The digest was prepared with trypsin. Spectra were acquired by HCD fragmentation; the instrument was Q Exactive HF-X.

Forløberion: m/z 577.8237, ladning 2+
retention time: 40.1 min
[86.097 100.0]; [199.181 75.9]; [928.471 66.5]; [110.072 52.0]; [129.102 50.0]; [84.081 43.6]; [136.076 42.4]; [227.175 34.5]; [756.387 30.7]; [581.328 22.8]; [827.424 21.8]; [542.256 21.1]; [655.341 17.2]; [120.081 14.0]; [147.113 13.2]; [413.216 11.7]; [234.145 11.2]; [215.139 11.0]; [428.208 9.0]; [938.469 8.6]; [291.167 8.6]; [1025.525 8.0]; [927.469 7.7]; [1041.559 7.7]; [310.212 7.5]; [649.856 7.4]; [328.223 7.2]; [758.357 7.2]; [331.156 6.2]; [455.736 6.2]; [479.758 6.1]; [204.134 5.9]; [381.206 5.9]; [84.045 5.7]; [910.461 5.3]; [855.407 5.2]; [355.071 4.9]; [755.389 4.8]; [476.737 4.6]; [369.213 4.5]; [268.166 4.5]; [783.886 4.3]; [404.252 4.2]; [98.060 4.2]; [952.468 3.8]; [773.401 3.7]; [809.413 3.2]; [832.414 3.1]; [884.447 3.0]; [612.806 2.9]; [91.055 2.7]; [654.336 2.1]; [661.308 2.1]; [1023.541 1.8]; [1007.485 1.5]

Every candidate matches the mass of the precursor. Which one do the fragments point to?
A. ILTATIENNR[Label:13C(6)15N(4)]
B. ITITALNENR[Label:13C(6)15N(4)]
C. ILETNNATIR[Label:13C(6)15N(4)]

A
Count of matched b and y ions: 9 for A, 7 for B and 4 for C.

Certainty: confident
Peak annotations:
  86.097 imm(L/I)
  199.181 a2
  928.471 y8
  227.175 b2
  756.387 y6
  827.424 y7
  542.256 y4
  655.341 y5
  413.216 y3
  215.139 internal LT
  1041.559 y9
  310.212 b3-H2O
  328.223 b3
  455.736 y8-H2O^2
  84.045 imm(E-H2O)
  910.461 y8-H2O
  809.413 y7-H2O
  1023.541 y9-H2O